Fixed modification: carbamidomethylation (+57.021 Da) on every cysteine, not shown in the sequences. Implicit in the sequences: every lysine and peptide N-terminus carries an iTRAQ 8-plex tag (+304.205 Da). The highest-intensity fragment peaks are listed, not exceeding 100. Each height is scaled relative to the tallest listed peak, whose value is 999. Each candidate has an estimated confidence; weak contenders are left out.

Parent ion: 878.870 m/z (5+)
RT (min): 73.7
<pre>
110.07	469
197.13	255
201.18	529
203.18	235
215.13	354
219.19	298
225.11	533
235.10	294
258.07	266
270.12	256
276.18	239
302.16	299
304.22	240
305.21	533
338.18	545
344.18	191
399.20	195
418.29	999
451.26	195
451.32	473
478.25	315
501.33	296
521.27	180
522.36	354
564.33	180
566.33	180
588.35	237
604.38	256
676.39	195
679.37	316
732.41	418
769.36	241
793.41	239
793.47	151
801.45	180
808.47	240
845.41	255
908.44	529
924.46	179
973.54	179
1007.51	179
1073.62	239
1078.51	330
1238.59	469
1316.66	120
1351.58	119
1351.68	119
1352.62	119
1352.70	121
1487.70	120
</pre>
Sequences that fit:
1. LTCNDTSAALLISHIVQSEIGDFDEALDREHLAK | 0.60
Labelled peaks:
y1	451.32
y2	522.36
b1	418.29
b3	679.37
b4	793.41
b5	908.44
b9	1238.59
b10	1351.68
b2-H2O	501.33
b7-H2O	1078.51
internal ISH	338.18
internal LISH	451.26
imm. H	110.07
intact tag	305.21

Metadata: Taxon: Rattus norvegicus. The study looks for brain proteins altered in sepsis-associated encephalopathy in a rat model. Rats got cecal ligation and puncture (CLP) or sham surgery, whole brains were taken 24 h later, and pooled brain lysates from both groups were compared by isobaric-labelled quantitative proteomics. Whole brains (3 pooled per tube) lysed in SDS buffer, reduced, alkylated, trypsin digested, iTRAQ 8-plex labelled, high-pH reversed-phase fractionated into 12 fractions, nano-LC C18 with data-dependent acquisition on a TripleTOF 5600. Recorded for this sample: strain: Sprague-Dawley; material: whole brain tissue; time: 24 h after surgery; mixed groups: cecal ligation and puncture sepsis and sham surgery. The enzyme used for digestion was trypsin. Which instrument? TripleTOF 5600.